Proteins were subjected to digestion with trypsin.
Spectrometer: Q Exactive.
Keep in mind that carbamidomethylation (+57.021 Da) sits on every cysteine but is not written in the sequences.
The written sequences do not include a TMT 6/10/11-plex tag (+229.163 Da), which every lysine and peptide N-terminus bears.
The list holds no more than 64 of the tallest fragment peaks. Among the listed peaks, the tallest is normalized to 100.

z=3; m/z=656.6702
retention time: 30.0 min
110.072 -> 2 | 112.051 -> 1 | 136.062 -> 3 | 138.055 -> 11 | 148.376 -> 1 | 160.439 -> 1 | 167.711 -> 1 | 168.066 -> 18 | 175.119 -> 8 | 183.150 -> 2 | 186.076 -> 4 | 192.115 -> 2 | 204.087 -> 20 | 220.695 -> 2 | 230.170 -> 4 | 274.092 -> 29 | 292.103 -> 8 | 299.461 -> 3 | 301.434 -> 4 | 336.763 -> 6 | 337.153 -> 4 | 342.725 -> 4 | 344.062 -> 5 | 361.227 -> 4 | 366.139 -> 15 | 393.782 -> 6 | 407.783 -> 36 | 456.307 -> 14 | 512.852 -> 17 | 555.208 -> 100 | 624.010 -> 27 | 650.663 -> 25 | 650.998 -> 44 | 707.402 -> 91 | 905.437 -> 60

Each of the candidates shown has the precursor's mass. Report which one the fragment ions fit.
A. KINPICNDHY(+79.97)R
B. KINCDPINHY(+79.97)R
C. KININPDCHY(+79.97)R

Option: A; peptide: KINPICNDHY(+79.97)R.

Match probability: 90%
Annotation:
Imm-H 110.072
y1 175.119
intact tag 230.170
b3++ 407.783
b4++ 456.307
b5++ 512.852
y3 555.208
parent-H3PO4+++ 624.010
parent-H2O+++ 650.663
parent-NH3+++ 650.998
b8++ 707.402